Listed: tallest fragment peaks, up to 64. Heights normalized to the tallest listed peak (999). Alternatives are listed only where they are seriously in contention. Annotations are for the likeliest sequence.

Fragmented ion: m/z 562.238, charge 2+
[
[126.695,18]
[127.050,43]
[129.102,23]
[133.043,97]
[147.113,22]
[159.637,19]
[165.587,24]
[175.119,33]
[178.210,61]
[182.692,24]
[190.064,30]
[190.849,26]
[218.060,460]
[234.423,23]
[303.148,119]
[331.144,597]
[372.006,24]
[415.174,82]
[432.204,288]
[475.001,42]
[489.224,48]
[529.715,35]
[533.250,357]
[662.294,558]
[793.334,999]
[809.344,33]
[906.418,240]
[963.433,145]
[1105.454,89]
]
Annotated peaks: 175.119: y1, 432.204: y3, 533.250: y4, 662.294: y5, 793.334: y6, 906.418: y7, 963.433: y8, 218.060: b2, 331.144: b3, 415.174: y3-17, 133.043: a1, 190.064: a2, 303.148: a3
Peptide call: C[Carbamidomethyl]GLMETPC[Carbamidomethyl]R, almost certain, 99%
Modifications: carbamidomethylation on C1 and carbamidomethylation on C8 | Molecular formula: C43H74N14O15S3 | Theoretical neutral mass: 1122.4620 Da | Cleavages seen: 7 of 8 | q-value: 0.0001 | Protein: Sortilin-related receptor (LOC113495973, A0A7E5VR08) | Measured neutral mass: 1122.461 Da | Stretches of unproven order: P7-C8

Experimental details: Species in the dataset: Spodoptera frugiperda and Trichoplusia ni. Sample conditions: strain: High Five; material: cells; extract: tryptic peptides, high pH reversed-phase prefractionated; method: MaxQuant Andromeda peak list, HCD FTMS. The peptides result from digestion with trypsin. Multiply charged fragments may be listed at their singly charged m/z, since the data were charge-deconvoluted.